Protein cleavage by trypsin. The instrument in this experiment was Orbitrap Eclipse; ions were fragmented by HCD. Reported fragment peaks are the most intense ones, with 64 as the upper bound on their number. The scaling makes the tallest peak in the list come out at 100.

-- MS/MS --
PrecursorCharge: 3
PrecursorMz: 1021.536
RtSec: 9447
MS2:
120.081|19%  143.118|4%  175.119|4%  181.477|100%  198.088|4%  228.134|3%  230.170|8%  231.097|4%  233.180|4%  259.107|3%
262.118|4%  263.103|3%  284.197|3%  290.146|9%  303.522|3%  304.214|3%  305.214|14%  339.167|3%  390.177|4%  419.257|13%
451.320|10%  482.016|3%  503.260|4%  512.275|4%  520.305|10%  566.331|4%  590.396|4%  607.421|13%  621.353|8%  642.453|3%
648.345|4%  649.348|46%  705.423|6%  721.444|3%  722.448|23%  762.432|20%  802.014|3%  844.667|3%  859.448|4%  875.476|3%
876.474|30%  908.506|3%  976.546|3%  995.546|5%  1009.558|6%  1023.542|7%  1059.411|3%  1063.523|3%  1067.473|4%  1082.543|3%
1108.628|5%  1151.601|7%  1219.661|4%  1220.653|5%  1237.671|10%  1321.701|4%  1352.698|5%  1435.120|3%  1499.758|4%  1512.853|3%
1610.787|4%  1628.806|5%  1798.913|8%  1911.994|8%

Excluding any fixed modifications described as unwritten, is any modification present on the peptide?
Affirmative: a TMTpro tag on the N-terminus and a TMTpro tag on K21.

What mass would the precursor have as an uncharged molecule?
3061.586 Da, from (m/z − 1.00728) × 3.

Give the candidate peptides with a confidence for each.
(tmtpro)-NTEINFQLGIEFDEVTADDRK(tmtpro)
Match confidence: almost certain, 99%

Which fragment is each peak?
b3 649.35; b5 876.47; y3 722.45; b4 762.43; imm F 120.08; tag ion 305.21; b1 419.26; y2 607.42; y1 451.32; b2 520.31; y8 1237.67; a3 621.35; y13 1798.91; y14 1911.99; b7 1151.60; b6 1023.54; y3-NH3 705.42; y6 1009.56; y8-NH3 1220.65; y7 1108.63; y11 1628.81; y9 1352.70; a6 995.55; y10 1499.76; internal INFQ 503.26; internal NFQ 390.18; y8-H2O 1219.66; b5-NH3 859.45; internal TE 231.10; y2-NH3 590.40; internal NF 262.12; y11-H2O 1610.79; b9 1321.70; internal IN 228.13; y2^2+ 304.21; y5 908.51; internal LGI 284.20; internal FD 263.10

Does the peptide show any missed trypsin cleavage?
The chain stayed uncut after R20, which makes 1.

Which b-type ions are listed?
b1, b2, b3, b4, b5, b6, b7 and b9.